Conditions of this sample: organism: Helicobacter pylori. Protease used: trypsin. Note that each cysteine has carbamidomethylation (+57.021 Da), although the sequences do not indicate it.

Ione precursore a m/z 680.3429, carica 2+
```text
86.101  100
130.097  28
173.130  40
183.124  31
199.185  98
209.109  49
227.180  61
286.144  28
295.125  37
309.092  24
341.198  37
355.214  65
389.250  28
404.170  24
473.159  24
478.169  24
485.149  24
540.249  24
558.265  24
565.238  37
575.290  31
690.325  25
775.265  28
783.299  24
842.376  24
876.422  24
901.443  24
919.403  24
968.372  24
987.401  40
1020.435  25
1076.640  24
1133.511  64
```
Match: ILLTNDDGYHAK
Match confidence: high, 99%
Modified residues: none
Elemental formula: C60H94N16O20
Error: -8.7 ppm
Intensity explained: 35%
Bonds covered: 6 of 11
Organism: Helicobacter pylori
Fragment matches:
* 199.185 = a2
* 355.214 = y3
* 1133.511 = y10
* 227.180 = b2
* 575.290 = y5
* 1020.435 = y9
* 690.325 = y6
* 558.265 = y5-NH3
* 919.403 = y8